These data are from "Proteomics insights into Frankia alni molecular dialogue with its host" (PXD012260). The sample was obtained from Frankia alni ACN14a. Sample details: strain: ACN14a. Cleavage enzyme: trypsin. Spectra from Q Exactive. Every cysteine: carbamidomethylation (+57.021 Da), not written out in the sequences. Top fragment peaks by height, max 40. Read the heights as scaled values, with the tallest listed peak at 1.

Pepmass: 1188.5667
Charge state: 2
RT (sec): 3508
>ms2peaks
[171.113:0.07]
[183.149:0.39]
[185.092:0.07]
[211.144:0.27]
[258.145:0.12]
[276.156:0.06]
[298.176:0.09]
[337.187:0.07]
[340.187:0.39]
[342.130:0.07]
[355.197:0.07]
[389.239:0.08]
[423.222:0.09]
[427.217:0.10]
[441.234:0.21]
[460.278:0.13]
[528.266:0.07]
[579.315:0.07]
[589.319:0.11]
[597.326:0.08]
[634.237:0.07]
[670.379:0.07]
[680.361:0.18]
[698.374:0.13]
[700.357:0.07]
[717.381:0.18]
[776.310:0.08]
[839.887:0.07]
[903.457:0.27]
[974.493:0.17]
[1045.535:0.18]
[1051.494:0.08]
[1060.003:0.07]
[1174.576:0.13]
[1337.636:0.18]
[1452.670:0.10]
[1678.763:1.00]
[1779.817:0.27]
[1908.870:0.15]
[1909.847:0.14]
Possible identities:
1) GLSPIETPEDYEAAWQEALEK	99%
Formula: C106H158N24O38; Error: +0.8 ppm; Share of listed intensity explained: 94%; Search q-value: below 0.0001; From protein: Protein translocase subunit SecA (secA, Q0RR55); Neutral mass: 2375.119 Da
Interpreted peaks: 171.113 b2+; 183.149 internal PI-CO; 185.092 internal SP; 211.144 internal PI; 258.145 b3+; 276.156 y2+; 298.176 internal LSP; 337.187 b4-H2O+; 340.187 internal PIE; 342.130 internal PED; 355.197 b4+; 389.239 y3+; 427.217 internal SPIE; 441.234 internal PIET; 460.278 y4+; 579.315 b6-H2O+; 589.319 y5+; 597.326 b6+; 634.237 internal PEDYE; 670.379 a7+; 680.361 b7-H2O+; 698.374 b7+; 700.357 y6-NH3+; 717.381 y6+; 839.887 y14++; 903.457 y7+; 974.493 y8+; 1045.535 y9+; 1051.494 y18-NH3++; 1060.003 y18++; 1174.576 y10+; 1337.636 y11+; 1452.670 y12+; 1678.763 y14+; 1779.817 y15+; 1908.870 y16+